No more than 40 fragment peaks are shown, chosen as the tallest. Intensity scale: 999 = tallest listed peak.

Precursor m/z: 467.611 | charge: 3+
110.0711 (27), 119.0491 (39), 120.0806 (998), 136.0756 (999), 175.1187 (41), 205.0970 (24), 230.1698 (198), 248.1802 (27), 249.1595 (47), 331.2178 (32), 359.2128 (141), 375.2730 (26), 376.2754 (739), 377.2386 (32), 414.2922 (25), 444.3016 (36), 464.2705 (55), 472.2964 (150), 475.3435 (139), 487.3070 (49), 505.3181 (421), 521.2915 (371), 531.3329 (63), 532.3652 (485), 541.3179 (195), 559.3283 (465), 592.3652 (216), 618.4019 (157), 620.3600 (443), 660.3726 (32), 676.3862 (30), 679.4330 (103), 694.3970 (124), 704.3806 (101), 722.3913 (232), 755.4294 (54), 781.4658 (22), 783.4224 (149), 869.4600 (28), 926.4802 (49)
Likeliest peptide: (tmt)-EISYFGVK(tmt)
Match confidence: uncertain
Competing matches: (tmt)-ELSYFGVK(tmt) [uncertain]
Leucine and isoleucine cannot be told apart here.
Neutral mass: 1399.811 Da
Peak annotations for the leading candidate: 120.0806 [immonium F] | 136.0756 [immonium Y] | 205.0970 [int FG] | 230.1698 [whole tag] | 331.2178 [a1] | 359.2128 [b1] | 376.2754 [y1] | 444.3016 [a2] | 472.2964 [b2] | 475.3435 [y2] | 531.3329 [a3] | 532.3652 [y3] | 541.3179 [b3-H2O] | 559.3283 [b3] | 679.4330 [y4] | 694.3970 [a4] | 704.3806 [b4-H2O] | 722.3913 [b4] | 869.4600 [b5] | 926.4802 [b6]

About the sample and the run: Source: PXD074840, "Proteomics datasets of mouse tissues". Sample organism: Mus musculus. Tissue-resolved proteome and N-glycoproteome atlas of adult male and female C57BL/6N mice across many tissues. Each tissue was analysed as a TMT 11-plex set of five males and five females plus a pooled reference. The sample: strain: C57BL/6N; sex: male and female mixed in TMT set. Digestion was done with trypsin. Instrument and fragmentation method: Orbitrap Exploris 240, HCD.